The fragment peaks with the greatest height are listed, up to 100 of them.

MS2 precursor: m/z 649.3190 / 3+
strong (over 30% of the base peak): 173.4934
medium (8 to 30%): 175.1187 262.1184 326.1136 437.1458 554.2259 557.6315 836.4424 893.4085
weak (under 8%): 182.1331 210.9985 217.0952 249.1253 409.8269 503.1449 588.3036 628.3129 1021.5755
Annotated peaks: 175.1187 [y1 +R]; 326.1136 [y2 +C(triox)]; 554.2259 [y4 +VE]; 893.4085 [y7 +PEI]; 262.1184 [b2 +FN]; 437.1458 [y3-18]
Best candidate: FNVNNTILHPEIVEC(triox)R
Estimated confidence: weak
Competing matches: none in contention
Measured neutral mass: 1944.935 Da

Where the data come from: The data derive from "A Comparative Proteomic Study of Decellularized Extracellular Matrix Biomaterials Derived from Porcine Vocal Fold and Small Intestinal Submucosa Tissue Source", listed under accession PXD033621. The sample was obtained from Sus scrofa. The proteins underwent trypsin digestion. The measurements were made on Orbitrap Fusion.